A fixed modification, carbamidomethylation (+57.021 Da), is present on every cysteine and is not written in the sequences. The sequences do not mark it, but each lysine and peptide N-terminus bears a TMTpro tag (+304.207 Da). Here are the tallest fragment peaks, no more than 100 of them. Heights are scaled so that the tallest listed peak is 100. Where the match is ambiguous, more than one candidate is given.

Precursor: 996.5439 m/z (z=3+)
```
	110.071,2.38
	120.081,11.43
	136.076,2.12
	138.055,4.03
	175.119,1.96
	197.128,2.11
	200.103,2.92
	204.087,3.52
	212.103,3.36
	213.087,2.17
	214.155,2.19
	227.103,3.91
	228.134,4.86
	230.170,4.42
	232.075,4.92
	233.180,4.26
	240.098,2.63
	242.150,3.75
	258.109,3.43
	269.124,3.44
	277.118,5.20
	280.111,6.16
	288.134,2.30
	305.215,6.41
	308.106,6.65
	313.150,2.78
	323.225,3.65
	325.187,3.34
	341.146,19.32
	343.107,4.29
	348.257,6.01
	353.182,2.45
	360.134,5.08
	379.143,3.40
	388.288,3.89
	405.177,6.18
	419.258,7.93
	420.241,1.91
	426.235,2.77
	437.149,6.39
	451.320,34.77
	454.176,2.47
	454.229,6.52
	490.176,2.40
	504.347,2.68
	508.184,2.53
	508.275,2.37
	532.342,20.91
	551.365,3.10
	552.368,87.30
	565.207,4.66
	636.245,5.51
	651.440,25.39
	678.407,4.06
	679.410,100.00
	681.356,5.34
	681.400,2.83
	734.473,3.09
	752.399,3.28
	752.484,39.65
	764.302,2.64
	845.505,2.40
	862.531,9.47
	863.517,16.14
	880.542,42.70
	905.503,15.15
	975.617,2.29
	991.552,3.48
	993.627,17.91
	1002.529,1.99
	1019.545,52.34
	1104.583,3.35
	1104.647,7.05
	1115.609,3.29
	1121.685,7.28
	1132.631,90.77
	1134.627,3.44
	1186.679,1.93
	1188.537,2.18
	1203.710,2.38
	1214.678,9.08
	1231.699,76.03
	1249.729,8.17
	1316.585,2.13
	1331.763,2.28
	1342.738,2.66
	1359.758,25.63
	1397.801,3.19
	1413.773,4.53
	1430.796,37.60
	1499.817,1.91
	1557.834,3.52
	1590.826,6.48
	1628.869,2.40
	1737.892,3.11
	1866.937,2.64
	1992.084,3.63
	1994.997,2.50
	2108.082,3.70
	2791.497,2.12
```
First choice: NLFPENLVQACFQ(+0.98)QIQTVTK (confidence 0.95)
Formula: C122[13C]14H217N29[15N]4O39S; Cleavages seen: 18 of 19; Neutral mass: 2986.610 Da; Residues whose order the peaks leave open: P4-E5
Identified fragments:
679.410: b3
1132.631: b7
552.368: y2
1231.699: b8
1019.545: b6
880.542: y5
752.484: y4
1430.796: b10
451.320: y1
1359.758: b9
651.440: y3
532.342: b2
341.146: PEN internal
993.627: y6
863.517: y5-17
905.503: b5
120.081: imm(F)
862.531: y5-18
1214.678: b8-17
419.258: b1
1121.685: y7
308.106: CF internal
454.229: PENL internal
1590.826: b11
305.215: intact tag
437.149: CFQ(+0.98) internal
405.177: FQ(+0.98)Q internal
280.111: CF-28 internal
681.356: PENLVQ internal
277.118: FQ(+0.98) internal
360.134: QAC internal
232.075: AC internal
228.134: NL internal
565.207: CFQ(+0.98)Q internal
1413.773: b10-17
227.103: PE internal
242.150: QI internal
2108.082: b15
1557.834: y10
991.552: a6
258.109: Q(+0.98)Q internal
379.143: ACF internal
1115.609: b7-17
1397.801: y9
1737.892: b12
734.473: y4-18
200.103: QA internal
504.347: a2
1342.738: b9-17
1866.937: b13
508.184: ACFQ(+0.98) internal
1994.997: b14
1628.869: y11
1203.710: a8
975.617: y6-18
1331.763: a9
214.155: QI-28 internal
1002.529: b6-17

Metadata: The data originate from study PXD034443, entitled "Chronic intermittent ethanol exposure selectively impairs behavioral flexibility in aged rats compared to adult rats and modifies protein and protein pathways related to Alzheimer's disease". This one is from Rattus norvegicus. Sample conditions: material: hippocampus; time: aged (70 weeks old at start); tmt mix: ethanol gavage and water gavage rats; fraction: 11. Proteolysis: trypsin. Spectra from Q Exactive HF.